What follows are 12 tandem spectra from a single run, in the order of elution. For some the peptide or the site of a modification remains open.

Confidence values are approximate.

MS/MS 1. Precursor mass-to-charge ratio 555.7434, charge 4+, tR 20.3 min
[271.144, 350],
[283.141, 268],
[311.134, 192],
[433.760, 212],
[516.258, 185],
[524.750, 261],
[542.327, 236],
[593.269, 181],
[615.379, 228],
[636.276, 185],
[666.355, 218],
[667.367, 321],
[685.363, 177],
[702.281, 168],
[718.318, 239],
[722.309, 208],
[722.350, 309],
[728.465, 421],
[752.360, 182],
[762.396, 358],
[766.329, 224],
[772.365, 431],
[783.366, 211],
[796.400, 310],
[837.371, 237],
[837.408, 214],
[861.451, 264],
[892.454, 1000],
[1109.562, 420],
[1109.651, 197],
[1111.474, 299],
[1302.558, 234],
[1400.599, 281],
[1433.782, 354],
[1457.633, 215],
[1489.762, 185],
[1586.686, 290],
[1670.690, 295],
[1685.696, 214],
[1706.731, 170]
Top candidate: YFADHETGRYDFHQEPAH (very weak, 30%)
What each peak is: 718.318 is y(6)+; 1457.633 is y(12)+; 1586.686 is y(13)+; 311.134 is b(2)+; 1706.731 is y(14)-NH3+; 283.141 is a(2)+

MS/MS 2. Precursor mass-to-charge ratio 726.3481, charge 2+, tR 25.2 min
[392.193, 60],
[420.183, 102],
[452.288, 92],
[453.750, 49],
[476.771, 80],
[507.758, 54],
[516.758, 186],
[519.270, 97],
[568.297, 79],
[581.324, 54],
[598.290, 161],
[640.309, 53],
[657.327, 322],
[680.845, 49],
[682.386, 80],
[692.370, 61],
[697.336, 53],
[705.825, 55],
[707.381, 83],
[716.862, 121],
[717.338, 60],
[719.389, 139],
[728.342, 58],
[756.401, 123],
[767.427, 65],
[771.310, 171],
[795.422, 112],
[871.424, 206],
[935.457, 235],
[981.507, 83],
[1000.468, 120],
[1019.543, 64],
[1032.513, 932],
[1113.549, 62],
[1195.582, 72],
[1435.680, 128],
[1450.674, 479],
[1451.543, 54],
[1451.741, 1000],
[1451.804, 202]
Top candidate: AGQYPSETVAAMAR (strong, 90%)
What each peak is: 519.270 is y(5)+; 719.389 is y(7)+; 935.457 is y(9)+; 1032.513 is y(10)+; 516.758 is y(10)++; 1195.582 is y(11)+; 598.290 is y(11)++; 420.183 is b(4)+; 507.758 is y(10)-H2O++; 392.193 is a(4)+; 717.338 is precursor-H2O++

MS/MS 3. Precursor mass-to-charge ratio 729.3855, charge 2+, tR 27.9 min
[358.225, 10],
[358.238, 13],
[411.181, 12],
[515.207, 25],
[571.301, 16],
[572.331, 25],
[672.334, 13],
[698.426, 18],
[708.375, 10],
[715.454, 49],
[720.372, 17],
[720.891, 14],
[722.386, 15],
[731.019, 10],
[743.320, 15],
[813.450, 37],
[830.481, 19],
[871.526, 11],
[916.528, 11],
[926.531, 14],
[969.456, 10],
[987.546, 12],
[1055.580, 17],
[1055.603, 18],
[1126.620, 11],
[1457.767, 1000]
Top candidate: ANEAELDSILARR (strong, 90%)
What each peak is: 715.454 is y(6)+; 358.238 is y(6)++; 830.481 is y(7)+; 572.331 is y(10)++; 515.207 is b(5)+; 743.320 is b(7)+; 698.426 is y(6)-NH3+; 813.450 is y(7)-NH3+; 926.531 is y(8)-NH3+; 1055.580 is y(9)-NH3+; 1126.620 is y(10)-NH3+; 720.372 is precursor-H2O++; 1457.767 is precursor+

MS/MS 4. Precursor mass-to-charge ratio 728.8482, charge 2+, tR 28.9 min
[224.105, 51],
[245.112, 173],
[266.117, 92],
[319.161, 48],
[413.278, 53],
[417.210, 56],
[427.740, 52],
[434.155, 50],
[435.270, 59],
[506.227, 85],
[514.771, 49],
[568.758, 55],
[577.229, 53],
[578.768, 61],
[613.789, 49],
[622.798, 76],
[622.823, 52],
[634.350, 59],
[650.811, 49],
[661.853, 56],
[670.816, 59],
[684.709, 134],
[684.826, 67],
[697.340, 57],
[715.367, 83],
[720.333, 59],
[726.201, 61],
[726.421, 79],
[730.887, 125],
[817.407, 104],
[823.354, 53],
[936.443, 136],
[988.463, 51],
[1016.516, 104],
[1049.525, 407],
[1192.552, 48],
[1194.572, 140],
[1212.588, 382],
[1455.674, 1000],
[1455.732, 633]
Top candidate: KTADGSYVNLYPE (moderate, 75%)
What each peak is: 245.112 is y(2)+; 936.443 is b(9)+; 1049.525 is b(10)+; 1212.588 is b(11)+; 1194.572 is b(11)-H2O+; 720.333 is precursor-NH3++

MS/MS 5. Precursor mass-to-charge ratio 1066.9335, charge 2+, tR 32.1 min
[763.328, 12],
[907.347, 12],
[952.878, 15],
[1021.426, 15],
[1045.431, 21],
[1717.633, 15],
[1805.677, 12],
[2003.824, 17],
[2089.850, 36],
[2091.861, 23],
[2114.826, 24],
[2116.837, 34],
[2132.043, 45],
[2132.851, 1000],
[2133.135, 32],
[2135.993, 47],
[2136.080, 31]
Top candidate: [Carbamyl]-SVVSC[Carbamidomethyl]DTDFGVC[Carbamidomethyl]AHC[Carbamidomethyl]YGR (very weak, 35%)
What each peak is: 763.328 is y(6)+; 1717.633 is y(14)+; 907.347 is b(8)+; 2132.851 is precursor+

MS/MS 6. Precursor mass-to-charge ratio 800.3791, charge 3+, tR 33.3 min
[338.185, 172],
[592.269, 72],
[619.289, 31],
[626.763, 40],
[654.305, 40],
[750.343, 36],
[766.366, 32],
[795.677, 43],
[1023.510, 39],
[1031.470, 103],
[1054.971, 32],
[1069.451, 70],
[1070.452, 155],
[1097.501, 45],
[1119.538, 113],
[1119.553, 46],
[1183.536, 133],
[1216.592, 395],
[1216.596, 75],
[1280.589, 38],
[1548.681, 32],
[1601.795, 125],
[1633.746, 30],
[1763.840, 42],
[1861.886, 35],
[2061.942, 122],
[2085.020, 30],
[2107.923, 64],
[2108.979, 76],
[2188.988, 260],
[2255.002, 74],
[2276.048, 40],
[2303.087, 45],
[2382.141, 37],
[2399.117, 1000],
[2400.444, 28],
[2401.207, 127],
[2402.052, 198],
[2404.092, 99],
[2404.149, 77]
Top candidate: PIFDYHC[Carbamidomethyl]HLPPQQIAEDYR (strong, 90%)
What each peak is: 338.185 is y(2)+; 766.366 is y(6)+; 1119.538 is y(9)+; 1216.596 is y(10)+; 1763.840 is y(14)+; 2188.988 is y(17)+; 1070.452 is b(8)+; 1183.536 is b(9)+; 592.269 is b(9)++; 1280.589 is b(10)+; 1633.746 is b(13)+; 2061.942 is b(17)+; 1031.470 is b(17)++; 2399.117 is precursor+

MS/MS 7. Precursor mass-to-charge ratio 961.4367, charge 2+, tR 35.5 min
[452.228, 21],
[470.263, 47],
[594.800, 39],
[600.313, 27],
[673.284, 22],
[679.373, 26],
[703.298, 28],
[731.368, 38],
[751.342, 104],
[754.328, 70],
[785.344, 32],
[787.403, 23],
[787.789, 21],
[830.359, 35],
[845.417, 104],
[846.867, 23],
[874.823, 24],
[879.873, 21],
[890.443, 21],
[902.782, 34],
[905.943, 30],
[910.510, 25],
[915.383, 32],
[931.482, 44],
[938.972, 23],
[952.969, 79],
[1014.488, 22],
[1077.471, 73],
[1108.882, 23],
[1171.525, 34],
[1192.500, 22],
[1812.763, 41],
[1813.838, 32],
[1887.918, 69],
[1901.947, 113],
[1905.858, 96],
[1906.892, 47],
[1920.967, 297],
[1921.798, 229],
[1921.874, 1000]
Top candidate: LLDQFNNPDNPYAHYT (strong, 85%)
What each peak is: 751.342 is y(6)+; 1077.471 is y(9)+; 470.263 is b(4)+; 731.368 is b(6)+; 845.417 is b(7)+; 1171.525 is b(10)+; 600.313 is b(5)-NH3+; 1921.874 is precursor+

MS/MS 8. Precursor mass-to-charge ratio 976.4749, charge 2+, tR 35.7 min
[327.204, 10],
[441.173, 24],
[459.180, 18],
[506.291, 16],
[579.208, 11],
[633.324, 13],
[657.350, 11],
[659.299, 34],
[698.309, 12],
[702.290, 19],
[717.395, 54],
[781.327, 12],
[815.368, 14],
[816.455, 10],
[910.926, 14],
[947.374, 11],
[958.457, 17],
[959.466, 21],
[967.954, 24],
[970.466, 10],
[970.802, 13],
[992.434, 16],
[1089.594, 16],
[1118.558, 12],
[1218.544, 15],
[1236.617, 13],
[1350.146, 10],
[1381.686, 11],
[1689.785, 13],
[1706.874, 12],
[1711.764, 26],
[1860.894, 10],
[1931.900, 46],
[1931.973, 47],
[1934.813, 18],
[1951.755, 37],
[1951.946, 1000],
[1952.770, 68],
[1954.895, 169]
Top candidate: GGTGDAISGFEGSVPNPYVK (strong, 90%)
What each peak is: 506.291 is y(4)+; 717.395 is y(6)+; 816.455 is y(7)+; 1236.617 is y(11)+; 459.180 is b(6)+; 659.299 is b(8)+; 992.434 is b(11)+; 910.926 is y(18)-NH3++; 441.173 is b(6)-H2O+; 698.309 is b(9)-H2O+; 967.954 is precursor-NH3++

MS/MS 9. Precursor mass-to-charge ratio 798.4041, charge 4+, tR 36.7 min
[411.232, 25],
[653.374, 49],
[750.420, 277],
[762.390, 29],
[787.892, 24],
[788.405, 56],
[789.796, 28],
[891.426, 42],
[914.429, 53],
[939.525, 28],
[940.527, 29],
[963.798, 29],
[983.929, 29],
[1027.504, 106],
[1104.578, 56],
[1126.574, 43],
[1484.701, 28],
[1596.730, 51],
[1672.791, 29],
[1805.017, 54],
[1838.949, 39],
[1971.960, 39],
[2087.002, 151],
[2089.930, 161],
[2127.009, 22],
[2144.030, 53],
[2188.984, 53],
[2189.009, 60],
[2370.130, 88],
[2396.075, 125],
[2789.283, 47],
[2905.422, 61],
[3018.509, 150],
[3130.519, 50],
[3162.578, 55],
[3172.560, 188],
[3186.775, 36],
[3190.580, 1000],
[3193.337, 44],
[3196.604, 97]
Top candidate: [Carbamyl]-QLNVFEGERVERGDVISDGPEAPHDILR (very weak, 30%)
What each peak is: 653.374 is y(5)+; 750.420 is y(6)+; 411.232 is y(7)++; 1104.578 is y(10)+; 1672.791 is b(14)+; 1971.960 is b(17)+; 2087.002 is b(18)+; 2144.030 is b(19)+; 2370.130 is b(21)+; 2127.009 is b(19)-NH3+; 3190.580 is precursor+

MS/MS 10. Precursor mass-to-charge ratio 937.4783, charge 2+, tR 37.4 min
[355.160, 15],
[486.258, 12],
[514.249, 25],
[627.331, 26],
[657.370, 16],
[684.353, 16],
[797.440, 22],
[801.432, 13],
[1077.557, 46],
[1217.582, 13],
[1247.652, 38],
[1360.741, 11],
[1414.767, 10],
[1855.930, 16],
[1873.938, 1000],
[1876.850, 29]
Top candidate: AREEFGGELIDGGPWLK (weak, 60%)
What each peak is: 657.370 is y(6)+; 1217.582 is b(11)+; 1873.938 is precursor+

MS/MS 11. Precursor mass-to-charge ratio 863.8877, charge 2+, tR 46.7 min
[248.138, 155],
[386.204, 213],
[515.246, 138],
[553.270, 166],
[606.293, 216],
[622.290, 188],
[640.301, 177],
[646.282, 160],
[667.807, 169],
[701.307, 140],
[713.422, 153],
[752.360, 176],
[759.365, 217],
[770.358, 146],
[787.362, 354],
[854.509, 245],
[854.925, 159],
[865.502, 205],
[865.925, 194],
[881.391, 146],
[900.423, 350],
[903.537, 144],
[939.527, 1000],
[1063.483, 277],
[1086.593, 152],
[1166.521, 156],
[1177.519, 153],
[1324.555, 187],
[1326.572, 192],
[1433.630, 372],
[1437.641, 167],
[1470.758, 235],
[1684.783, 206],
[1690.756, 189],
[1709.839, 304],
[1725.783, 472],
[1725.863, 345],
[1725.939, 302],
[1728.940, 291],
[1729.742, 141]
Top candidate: QFPNIDNAYMELGTN (weak, 60%)
What each peak is: 900.423 is b(8)+; 1063.483 is b(9)+; 386.204 is y(4)-H2O+; 515.246 is y(5)-H2O+; 646.282 is y(6)-H2O+; 1433.630 is y(13)-H2O+; 1177.519 is b(10)-NH3+; 248.138 is a(2)+

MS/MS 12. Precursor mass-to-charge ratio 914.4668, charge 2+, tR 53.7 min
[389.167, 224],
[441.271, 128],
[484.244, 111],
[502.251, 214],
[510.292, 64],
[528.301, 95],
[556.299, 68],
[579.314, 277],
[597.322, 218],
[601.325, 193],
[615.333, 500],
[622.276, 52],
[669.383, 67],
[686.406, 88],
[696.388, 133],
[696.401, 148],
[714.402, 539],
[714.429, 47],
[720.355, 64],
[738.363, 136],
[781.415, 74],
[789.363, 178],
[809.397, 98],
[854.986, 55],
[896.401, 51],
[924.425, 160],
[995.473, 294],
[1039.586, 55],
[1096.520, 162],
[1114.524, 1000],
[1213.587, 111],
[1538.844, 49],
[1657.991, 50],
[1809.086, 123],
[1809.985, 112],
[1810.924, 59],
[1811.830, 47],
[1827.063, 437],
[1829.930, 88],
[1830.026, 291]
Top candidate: SSVDILVPDLPESVADAT (strong, 90%)
What each peak is: 789.363 is y(8)+; 1114.524 is y(11)+; 1213.587 is y(12)+; 389.167 is b(4)+; 502.251 is b(5)+; 615.333 is b(6)+; 714.402 is b(7)+; 1096.520 is y(11)-H2O+; 484.244 is b(5)-H2O+; 597.322 is b(6)-H2O+; 696.388 is b(7)-H2O+; 686.406 is a(7)+; 441.271 is int. VDIL

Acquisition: Species in the dataset: Saccharomyces cerevisiae and Escherichia coli str. K-12 substr. W3110. Sample details: extract: newly synthesised protein eluate (amino acid-blocked streptavidin beads). enzyme=trypsin. The peptides were measured on Bruker Daltonics timsTOF series.